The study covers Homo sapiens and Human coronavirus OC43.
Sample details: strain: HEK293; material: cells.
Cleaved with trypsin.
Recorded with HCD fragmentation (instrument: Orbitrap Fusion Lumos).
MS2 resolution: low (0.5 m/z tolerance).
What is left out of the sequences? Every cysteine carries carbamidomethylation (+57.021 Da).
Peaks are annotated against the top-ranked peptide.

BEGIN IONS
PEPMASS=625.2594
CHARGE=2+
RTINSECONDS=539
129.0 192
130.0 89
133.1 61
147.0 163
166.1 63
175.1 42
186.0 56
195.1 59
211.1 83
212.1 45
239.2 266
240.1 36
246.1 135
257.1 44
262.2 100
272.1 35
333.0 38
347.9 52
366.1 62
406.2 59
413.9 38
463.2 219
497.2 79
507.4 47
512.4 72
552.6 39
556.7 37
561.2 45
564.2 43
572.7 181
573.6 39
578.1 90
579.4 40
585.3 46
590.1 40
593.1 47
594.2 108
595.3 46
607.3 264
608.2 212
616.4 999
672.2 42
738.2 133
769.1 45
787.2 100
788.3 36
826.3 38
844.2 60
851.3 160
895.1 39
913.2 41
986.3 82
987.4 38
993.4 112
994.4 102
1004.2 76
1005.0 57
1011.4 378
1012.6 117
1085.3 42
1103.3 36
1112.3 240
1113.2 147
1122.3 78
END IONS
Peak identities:
- y1, 147.0
- y2, 246.1
- y3, 406.2
- y4, 463.2
- y5, 578.1
- y6, 738.2
- y7, 851.3
- y8, 1011.4
- y9, 1112.3
- y9^2, 556.7
- b2, 239.2
- b5, 672.2
- b6, 787.2
- b7, 844.2
- b8, 1004.2
- b9, 1103.3
- y1-H2O, 129.0
- y5-NH3, 561.2
- y8-H2O, 993.4
- b7-H2O, 826.3
- b8-H2O, 986.3
- b9-H2O, 1085.3
- a2, 211.1
- p-H2O^2, 616.4
- b6+i, 788.3
- b8-H2O+i, 987.4
- y8+i, 1012.6
- y9+i, 1113.2
Peptide call: HTCLCDGCVK
Probability: 99%
Could also be: none found
Molecular formula: C48H80N16O17S3 | Theoretical neutral mass: 1248.5049 Da | Error: -0.6 ppm | Explained intensity: 62% | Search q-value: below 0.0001 | Neutral mass: 1248.504 Da | Order not fixed by the main ion series: none